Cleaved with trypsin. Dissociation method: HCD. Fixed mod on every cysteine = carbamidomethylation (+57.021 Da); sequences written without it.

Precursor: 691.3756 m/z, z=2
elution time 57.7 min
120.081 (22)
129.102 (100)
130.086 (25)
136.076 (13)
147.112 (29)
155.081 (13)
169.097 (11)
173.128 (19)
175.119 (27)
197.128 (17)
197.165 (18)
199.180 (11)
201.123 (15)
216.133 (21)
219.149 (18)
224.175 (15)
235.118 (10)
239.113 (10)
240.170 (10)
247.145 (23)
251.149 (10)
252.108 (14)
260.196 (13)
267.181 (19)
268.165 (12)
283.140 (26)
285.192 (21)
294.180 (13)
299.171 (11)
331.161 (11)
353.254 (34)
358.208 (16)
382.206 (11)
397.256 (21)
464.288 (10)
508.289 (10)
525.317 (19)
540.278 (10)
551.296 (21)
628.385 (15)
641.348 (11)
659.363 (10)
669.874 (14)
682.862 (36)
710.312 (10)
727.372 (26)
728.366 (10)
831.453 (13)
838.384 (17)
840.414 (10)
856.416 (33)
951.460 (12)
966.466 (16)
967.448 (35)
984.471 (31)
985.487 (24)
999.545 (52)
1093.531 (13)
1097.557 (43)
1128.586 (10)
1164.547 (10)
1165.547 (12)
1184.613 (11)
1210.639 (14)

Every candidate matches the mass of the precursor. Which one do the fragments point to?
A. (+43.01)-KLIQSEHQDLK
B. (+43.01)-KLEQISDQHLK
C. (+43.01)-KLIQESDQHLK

Answer: C ((+43.01)-KLIQESDQHLK). Matches among the b and y ions: 7 for A, 9 for B and 11 for C.

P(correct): 99%
Fragment annotation: 147.112: y1; 260.196: y2; 397.256: y3; 525.317: y4; 727.372: y6; 856.416: y7; 984.471: y8; 1097.557: y9; 1210.639: y10; 285.192: b2; 985.487: b8; 129.102: y1-18; 130.086: y1-17; 508.289: y4-17; 966.466: y8-18; 967.448: y8-17; 540.278: y9-18(2+); 267.181: b2-18; 268.165: b2-17; 840.414: b7-17; 682.862: prec-17(2+)